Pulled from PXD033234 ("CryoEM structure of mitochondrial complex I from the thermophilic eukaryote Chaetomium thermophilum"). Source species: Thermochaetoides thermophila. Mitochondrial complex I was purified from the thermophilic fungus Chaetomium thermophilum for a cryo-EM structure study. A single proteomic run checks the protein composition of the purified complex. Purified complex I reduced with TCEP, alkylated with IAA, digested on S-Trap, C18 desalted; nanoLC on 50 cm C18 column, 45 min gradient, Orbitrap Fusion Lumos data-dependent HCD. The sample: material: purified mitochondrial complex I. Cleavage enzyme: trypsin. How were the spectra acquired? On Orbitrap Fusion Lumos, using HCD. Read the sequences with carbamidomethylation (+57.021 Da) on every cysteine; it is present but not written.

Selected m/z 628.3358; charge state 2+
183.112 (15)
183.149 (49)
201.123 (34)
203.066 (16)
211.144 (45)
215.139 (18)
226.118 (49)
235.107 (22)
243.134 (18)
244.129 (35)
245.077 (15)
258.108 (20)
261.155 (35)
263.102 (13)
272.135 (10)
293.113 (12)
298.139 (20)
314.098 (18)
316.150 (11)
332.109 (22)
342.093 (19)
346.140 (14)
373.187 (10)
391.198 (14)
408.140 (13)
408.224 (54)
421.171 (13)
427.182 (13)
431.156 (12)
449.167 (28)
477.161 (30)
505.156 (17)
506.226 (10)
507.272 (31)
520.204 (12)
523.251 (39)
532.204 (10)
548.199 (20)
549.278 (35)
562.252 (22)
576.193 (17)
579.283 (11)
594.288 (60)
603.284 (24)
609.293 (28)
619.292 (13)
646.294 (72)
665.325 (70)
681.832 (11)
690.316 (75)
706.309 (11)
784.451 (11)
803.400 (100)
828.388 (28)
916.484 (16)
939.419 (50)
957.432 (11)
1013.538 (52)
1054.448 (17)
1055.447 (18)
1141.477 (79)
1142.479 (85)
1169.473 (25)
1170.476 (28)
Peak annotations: 603.284: y6, 690.316: y7, 803.400: y8, 916.484: y9, 1013.538: y10, 507.272: y10++, 243.134: b2, 215.139: a2
Assignment: IEPIISGGGQER (0.90)
Modifications: none
Intensity explained: 18%
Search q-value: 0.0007
Species: Chaetomium thermophilum
Order not shown by the fragments: I1-E2, G7-R12